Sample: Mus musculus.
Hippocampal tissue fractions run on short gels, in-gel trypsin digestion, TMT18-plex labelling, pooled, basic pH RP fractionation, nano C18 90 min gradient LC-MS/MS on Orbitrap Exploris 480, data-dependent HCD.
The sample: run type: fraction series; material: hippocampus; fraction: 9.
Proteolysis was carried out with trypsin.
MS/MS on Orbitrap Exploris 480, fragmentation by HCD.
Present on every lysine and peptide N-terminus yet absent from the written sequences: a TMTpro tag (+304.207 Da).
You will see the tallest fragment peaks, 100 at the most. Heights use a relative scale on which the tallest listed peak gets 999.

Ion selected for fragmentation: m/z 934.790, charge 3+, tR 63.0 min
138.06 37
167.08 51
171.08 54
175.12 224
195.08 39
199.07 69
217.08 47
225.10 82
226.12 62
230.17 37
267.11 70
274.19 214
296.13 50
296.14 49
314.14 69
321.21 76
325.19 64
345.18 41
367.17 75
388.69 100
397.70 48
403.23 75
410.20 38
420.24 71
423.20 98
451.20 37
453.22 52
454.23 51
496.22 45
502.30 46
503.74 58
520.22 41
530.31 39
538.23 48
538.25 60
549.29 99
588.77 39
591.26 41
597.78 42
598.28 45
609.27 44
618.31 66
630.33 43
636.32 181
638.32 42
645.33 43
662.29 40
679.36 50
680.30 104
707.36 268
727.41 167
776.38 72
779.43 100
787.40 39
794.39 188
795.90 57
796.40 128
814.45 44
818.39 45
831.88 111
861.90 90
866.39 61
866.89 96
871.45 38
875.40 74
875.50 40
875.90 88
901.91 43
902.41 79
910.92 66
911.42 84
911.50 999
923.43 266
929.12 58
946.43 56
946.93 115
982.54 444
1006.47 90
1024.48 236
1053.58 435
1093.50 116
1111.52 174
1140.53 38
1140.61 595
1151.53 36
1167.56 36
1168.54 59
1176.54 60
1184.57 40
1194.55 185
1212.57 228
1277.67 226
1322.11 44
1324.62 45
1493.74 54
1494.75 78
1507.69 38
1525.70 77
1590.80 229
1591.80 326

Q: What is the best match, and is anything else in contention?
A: DESASETSTPSEHSAAPSPQVEVR - 0.99

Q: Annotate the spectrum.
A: 175.12 [y1], 199.07 [int. ES-18], 217.08 [int. ES], 225.10 [int. HS], 226.12 [int. PQ], 267.11 [int. EH], 274.19 [y2], 296.13 [int. PSE-18], 296.14 [int. HSA], 314.14 [int. PSE], 325.19 [int. PQV], 367.17 [int. HSAA], 403.23 [y3], 410.20 [int. PSPQ], 420.24 [b1], 451.20 [int. PSEH], 454.23 [int. PQVE], 502.30 [y4], 538.23 [int. PSEHS], 549.29 [b2], 609.27 [int. PSEHSA], 618.31 [b3-18], 630.33 [y12-18^2], 636.32 [b3], 638.32 [int. PSPQVE], 679.36 [a4], 707.36 [b4], 727.41 [y6], 776.38 [b5-18], 794.39 [b5], 795.90 [y15^2], 814.45 [y7], 831.88 [b13^2], 866.39 [b14-18^2], 866.89 [b14-18^2 M+1], 875.40 [b14^2], 875.90 [b14^2 M+1], 901.91 [b15-18^2], 902.41 [b15-18^2 M+1], 910.92 [b15^2], 911.42 [b15^2 M+1], 911.50 [y8], 923.43 [b6], 946.43 [b16^2], 946.93 [b16^2 M+1], 982.54 [y9], 1006.47 [b7-18], 1024.48 [b7], 1053.58 [y10], 1093.50 [b8-18], 1111.52 [b8], 1140.61 [y11], 1184.57 [a9], 1194.55 [b9-18], 1212.57 [b9], 1277.67 [y12], 1493.74 [y14], 1494.75 [y14 M+1], 1507.69 [b12-18], 1525.70 [b12], 1590.80 [y15], 1591.80 [y15 M+1]